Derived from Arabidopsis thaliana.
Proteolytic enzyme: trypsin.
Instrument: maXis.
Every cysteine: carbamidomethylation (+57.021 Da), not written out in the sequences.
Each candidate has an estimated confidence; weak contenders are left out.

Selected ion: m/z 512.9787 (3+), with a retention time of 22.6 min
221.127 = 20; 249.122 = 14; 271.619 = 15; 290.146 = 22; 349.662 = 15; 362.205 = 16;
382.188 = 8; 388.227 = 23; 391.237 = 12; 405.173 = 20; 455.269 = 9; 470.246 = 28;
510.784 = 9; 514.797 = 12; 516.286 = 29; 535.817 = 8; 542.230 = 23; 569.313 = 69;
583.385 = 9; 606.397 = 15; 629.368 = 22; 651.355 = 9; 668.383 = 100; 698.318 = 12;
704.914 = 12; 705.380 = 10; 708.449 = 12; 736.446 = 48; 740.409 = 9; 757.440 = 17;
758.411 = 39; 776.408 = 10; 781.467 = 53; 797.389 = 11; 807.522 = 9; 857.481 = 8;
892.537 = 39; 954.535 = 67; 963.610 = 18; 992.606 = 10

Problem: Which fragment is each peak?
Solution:
388.227: y4
516.286: y5 +Q
629.368: y6 +I
758.411: y7 +E
857.481: y8 +V
954.535: y9 +P
704.914: y13++
583.385: b5

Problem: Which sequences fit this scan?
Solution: KVLNKPVEIQVGGR - 99%

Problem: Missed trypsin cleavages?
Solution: 1: after K1.

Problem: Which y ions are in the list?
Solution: y4, y5, y6, y7, y8, y9 and y13.

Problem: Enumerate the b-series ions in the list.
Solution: b5.

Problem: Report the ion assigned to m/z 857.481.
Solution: m/z 857.481 is y8: the last 8 residues (VEIQVGGR), charge 1+.